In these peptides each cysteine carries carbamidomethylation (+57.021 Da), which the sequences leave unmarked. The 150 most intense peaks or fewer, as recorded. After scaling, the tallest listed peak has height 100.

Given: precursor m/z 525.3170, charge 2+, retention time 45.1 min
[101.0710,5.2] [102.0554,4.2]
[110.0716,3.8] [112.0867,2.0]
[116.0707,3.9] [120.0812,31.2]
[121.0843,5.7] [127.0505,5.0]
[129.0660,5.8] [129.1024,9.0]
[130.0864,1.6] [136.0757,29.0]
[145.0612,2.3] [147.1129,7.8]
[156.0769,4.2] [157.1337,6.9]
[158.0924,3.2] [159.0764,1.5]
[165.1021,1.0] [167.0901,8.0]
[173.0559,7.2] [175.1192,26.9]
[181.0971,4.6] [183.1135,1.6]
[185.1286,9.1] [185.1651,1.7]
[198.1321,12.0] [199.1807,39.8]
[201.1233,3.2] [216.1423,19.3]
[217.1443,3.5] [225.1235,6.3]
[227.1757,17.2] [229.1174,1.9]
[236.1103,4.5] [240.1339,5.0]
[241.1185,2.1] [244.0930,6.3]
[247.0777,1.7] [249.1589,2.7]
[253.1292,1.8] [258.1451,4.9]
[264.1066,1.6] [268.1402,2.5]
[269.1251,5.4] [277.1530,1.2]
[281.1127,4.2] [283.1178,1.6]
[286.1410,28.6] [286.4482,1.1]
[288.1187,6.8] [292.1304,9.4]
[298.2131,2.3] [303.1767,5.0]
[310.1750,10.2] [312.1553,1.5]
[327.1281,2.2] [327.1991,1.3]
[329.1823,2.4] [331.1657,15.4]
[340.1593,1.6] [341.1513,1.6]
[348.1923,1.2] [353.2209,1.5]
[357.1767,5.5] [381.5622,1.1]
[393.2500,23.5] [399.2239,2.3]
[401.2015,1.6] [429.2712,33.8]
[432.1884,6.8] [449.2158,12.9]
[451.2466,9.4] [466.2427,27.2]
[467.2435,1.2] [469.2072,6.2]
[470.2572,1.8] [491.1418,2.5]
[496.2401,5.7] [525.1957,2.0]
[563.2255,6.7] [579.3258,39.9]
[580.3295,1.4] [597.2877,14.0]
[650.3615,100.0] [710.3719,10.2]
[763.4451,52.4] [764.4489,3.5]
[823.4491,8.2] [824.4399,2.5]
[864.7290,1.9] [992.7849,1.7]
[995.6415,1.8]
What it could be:
* LLIITGEYK (prob. 0.99)
Mods: none | Precursor mass error: +2.5 ppm | Share of listed intensity explained: 19% | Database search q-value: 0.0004 | Source protein: Phosphatidylglycerol lysyltransferase C-terminal domain-containing protein (TPE_0849, S5ZT83) | Precursor neutral mass: 1048.619 Da
Fragment assignments: y1 (147.1129), y2 (310.1750), y4 (496.2401), y5 (597.2877), y6 (710.3719), y7 (823.4491), b2 (227.1757), y1-H2O (129.1024), y1-NH3 (130.0864), a2 (199.1807), Imm-E (102.0554), Imm-Y (136.0757)

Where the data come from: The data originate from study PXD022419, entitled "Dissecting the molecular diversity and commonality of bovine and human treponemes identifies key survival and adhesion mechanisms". Experimental condition: organism: Treponema pedis; material: cell pellet. Proteolysis: trypsin. Instrument | Q Exactive.